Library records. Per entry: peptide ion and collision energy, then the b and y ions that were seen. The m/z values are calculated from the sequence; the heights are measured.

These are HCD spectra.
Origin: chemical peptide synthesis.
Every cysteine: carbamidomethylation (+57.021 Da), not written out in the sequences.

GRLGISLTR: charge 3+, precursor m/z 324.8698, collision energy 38
384.235=100 [b4]
276.167=86 [y2]
476.283=71 [y4]
175.119=59 [y1]
214.130=47 [b2]
389.251=40 [y3]
327.214=15 [b3]
497.319=11 [b5]
584.352=5 [b6]

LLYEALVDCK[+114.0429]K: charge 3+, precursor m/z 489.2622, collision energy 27
664.308=100 [y4]
763.377=68 [y5]
947.498=46 [y7]
620.306=39 [y9++]
227.175=30 [b2]
590.318=28 [b5]
549.281=24 [y3]
876.461=24 [y6]
676.848=13 [y10++]
703.403=13 [b6]
382.192=10 [y5++]
1076.541=9 [y8]
389.251=8 [y2]
474.253=8 [y7++]
332.658=6 [y4++]
538.774=6 [y8++]
519.281=5 [b4]
1077.529=5 [b9]
390.239=4 [b3]
438.734=4 [y6++]
147.113=3 [y1]
275.144=1 [y3++]

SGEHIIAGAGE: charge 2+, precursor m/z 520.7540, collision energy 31
205.082=100 [y2]
148.060=53 [y1]
524.246=41 [b5]
836.426=40 [b9]
765.389=31 [b8]
637.330=26 [b6]
708.367=22 [b7]
411.162=21 [b4]
893.448=19 [b10]
276.119=8 [y3]
404.178=8 [y5]
333.140=6 [y4]
418.717=2 [b9++]
517.262=1 [y6]

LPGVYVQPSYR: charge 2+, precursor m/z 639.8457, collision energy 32
912.457=100 [y7]
1068.547=68 [y9]
522.267=64 [y4]
583.304=64 [y10++]
749.394=52 [y6]
650.326=46 [y5]
268.166=24 [b3]
1011.526=16 [y8]
175.119=15 [y1]
211.144=13 [b2]
1165.600=13 [y10]
367.234=12 [b4]
530.297=4 [b5]
338.182=3 [y2]
629.366=2 [b6]
757.424=2 [b7]
425.214=1 [y3]

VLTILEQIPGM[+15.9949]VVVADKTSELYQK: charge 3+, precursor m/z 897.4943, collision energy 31
890.961=100 [y16++]
314.207=46 [b3]
213.160=42 [b2]
1281.668=25 [y11]
1182.600=23 [y10]
947.503=18 [y17++]
1780.915=16 [y16]
427.292=15 [b4]
438.235=14 [y3]
1380.737=14 [y12]
996.536=12 [y8]
275.171=11 [y2]
1111.563=11 [y9]
551.319=10 [y4]
868.441=9 [y7]
1076.054=8 [y19++]
767.393=7 [y6]
1132.596=7 [y20++]
1479.805=6 [y13]
147.113=5 [y1]
540.376=5 [b5]
797.477=5 [b7]
669.418=3 [b6]
740.406=3 [y13++]
842.435=3 [y15++]
910.561=3 [b8]
1011.532=3 [y18++]
641.338=2 [y11++]
690.872=2 [y12++]
813.924=2 [y14++]
1683.862=2 [y15]
591.804=1 [y10++]
1239.662=1 [y22++]

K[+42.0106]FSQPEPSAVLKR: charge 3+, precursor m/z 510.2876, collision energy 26
770.488=100 [y7]
498.795=70 [y9++]
385.748=58 [y7++]
533.272=48 [b4]
318.181=25 [b2]
606.341=23 [y11++]
996.584=15 [y9]
759.367=11 [b6]
630.325=10 [b5]
679.875=9 [y12++]
405.213=8 [b3]
586.404=7 [y5]
673.436=7 [y6]
315.666=6 [b5++]
472.230=6 [b8++]
515.366=6 [y4]
175.119=5 [y1]
416.298=5 [y3]
380.187=3 [b6++]
293.705=1 [y5++]

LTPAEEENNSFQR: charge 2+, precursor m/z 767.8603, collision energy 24
660.794=100 [y11++]
1320.582=5 [y11]
711.318=4 [y12++]
215.139=3 [b2]
1023.449=3 [y8]
1152.492=3 [y9]
765.364=2 [y6]
894.406=2 [y7]
537.278=1 [y4]
651.321=1 [y5]
1223.529=1 [y10]

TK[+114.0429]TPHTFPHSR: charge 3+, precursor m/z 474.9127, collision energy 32
496.263=100 [y4]
441.222=48 [y7++]
744.379=45 [y6]
643.331=37 [y5]
489.749=26 [y8++]
540.273=16 [y9++]
248.635=15 [y4++]
175.119=14 [y1]
340.180=14 [b5++]
978.490=12 [y8]
344.193=11 [b2]
399.210=11 [y3]
881.438=9 [y7]
390.704=7 [b6++]
661.342=7 [y10++]
445.241=6 [b3]
262.151=5 [y2]
200.109=4 [y3++]